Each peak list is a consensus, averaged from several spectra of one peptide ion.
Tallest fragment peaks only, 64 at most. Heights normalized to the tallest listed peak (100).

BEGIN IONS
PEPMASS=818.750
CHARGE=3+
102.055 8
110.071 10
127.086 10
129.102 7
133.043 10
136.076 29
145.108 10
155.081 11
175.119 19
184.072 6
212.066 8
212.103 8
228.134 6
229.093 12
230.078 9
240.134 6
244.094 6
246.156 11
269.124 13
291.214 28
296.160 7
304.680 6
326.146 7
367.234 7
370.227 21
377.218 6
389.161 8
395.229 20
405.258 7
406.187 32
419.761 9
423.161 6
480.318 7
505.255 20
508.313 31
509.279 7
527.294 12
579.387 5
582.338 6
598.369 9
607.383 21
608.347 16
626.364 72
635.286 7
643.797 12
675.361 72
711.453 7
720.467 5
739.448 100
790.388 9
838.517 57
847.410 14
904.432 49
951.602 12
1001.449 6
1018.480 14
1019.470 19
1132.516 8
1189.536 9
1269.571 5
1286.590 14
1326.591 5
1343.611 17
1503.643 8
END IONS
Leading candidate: [iTRAQ4plex]-SPPTVLVIC[Carbamidomethyl]GPGNNGGDGLVC[Carbamidomethyl]AR
Posterior probability: 99%
Not ruled out: none
Modified residues: an iTRAQ 4-plex tag on the N-terminus, carbamidomethylation on C9 and carbamidomethylation on C21; Chemical formula: C100[13C]3H172N31[15N]O33S2; Theoretical neutral mass: 2453.2277 Da; Matched intensity: 79%; Order not shown by the fragments: S1-T4, G18-L19
Peak labels: 127.086 is internal GP-CO, 133.043 is imm(C(cam)), 145.108 is tag ion, 155.081 is internal GP, 175.119 is y1, 212.103 is internal GPG, 229.093 is internal NN, 230.078 is internal GGD, 246.156 is y2, 269.124 is internal PGN, 296.160 is internal PPT, 326.146 is internal GPGN, 389.161 is y3-NH3, 395.229 is internal PPTV, 406.187 is y3, 505.255 is y4, 508.313 is internal PPTVL, 509.279 is b4-H2O, 527.294 is b4, 598.369 is a5, 607.383 is internal PPTVLV, 608.347 is b5-H2O, 626.364 is b5, 635.286 is y13-NH3^2, 643.797 is y13^2, 675.361 is y6, 711.453 is a6, 739.448 is b6, 790.388 is y7, 838.517 is b7, 847.410 is y8, 904.432 is y9, 951.602 is b8, 1001.449 is y10-NH3, 1018.480 is y10, 1132.516 is y11, 1189.536 is y12, 1269.571 is y13-NH3, 1286.590 is y13, 1326.591 is y14-NH3, 1343.611 is y14, 1503.643 is y15

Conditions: Taxonomy: Plasmodium falciparum. Fragmentation = HCD.